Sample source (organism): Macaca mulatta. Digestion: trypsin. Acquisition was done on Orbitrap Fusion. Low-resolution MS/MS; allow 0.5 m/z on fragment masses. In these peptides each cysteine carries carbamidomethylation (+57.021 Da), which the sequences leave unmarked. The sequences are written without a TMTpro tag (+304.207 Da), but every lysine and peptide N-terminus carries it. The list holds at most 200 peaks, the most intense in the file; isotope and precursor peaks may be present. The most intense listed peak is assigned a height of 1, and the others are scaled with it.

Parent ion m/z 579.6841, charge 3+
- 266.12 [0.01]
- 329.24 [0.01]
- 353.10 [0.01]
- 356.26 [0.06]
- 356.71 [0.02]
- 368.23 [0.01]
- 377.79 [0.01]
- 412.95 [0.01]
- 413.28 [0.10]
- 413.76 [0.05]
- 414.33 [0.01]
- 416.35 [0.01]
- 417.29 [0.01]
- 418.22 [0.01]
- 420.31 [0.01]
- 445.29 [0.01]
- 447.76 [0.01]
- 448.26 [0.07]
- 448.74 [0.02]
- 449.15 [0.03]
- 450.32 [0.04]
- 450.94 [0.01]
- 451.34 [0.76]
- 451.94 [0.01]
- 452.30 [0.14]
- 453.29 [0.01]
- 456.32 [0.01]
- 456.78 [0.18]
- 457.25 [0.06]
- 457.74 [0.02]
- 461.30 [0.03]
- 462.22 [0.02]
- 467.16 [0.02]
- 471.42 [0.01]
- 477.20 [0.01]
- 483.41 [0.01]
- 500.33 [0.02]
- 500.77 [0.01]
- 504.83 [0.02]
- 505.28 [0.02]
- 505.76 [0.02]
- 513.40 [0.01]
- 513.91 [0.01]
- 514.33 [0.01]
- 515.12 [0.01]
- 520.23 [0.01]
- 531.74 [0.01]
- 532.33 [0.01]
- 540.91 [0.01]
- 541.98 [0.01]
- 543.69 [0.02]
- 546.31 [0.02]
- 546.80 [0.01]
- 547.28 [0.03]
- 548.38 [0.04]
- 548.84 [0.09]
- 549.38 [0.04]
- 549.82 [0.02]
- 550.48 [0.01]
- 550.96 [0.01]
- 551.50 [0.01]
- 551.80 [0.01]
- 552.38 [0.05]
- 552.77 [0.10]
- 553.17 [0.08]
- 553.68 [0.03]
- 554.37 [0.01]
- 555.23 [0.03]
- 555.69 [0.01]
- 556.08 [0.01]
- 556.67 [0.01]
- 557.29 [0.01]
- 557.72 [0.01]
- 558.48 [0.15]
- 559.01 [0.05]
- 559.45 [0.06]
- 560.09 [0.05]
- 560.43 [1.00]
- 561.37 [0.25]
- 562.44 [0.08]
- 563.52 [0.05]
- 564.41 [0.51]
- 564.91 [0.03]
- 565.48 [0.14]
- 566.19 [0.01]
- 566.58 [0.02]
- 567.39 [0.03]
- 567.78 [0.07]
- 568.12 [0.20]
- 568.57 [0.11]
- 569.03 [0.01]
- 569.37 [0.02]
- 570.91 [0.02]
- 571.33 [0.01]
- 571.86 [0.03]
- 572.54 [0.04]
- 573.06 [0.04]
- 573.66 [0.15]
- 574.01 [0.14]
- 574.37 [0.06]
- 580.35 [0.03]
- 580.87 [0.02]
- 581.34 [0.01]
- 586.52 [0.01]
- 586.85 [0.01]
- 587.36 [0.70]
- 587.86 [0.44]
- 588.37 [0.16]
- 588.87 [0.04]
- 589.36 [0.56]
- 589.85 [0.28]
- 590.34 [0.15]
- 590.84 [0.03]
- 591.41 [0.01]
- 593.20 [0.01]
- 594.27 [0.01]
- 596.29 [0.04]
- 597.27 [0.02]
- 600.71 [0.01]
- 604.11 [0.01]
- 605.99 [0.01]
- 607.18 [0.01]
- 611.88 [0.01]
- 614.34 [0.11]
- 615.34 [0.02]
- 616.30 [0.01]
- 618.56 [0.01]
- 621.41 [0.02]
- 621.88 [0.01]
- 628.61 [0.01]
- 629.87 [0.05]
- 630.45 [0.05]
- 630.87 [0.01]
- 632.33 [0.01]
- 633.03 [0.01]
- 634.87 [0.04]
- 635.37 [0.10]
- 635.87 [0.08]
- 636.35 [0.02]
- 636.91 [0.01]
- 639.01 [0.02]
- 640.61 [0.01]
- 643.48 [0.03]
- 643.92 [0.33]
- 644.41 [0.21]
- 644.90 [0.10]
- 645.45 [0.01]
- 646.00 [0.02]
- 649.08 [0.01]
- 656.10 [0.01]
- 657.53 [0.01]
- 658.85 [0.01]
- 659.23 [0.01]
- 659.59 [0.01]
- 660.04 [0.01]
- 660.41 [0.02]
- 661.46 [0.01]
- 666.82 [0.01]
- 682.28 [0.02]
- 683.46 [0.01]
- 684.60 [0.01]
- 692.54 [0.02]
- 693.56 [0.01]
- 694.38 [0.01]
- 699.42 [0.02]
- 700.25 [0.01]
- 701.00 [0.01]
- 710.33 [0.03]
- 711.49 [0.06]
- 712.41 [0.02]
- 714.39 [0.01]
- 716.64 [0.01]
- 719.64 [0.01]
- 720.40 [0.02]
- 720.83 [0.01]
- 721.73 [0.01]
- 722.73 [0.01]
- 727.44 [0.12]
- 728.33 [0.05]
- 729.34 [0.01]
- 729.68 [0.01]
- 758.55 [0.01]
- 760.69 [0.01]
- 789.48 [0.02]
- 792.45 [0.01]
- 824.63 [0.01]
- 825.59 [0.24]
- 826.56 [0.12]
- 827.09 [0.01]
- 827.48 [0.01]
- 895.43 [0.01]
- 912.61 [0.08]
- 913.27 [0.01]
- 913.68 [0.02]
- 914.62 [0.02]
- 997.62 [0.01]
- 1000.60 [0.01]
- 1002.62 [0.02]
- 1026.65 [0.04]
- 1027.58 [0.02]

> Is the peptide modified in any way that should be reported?
Yes. Modification list: oxidation on M9.

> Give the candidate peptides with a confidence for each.
GVVPPASNM[Oxidation]LK [good, 90%]

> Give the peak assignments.
m/z 413.28: b6^2+ or y4^2+
m/z 451.34: y1
m/z 456.78: y5^2+ or b7^2+
m/z 461.30: b2
m/z 560.43: b3
m/z 561.37: b3 13C
m/z 564.41: y2
m/z 574.01: precursor-18^3+
m/z 587.36: b9^2+
m/z 589.36: y8^2+
m/z 639.01: y9^2+
m/z 643.92: b10^2+
m/z 711.49: y3
m/z 712.41: y3 13C
m/z 825.59: b6 or y4
m/z 1026.65: b8
m/z 1027.58: b8 13C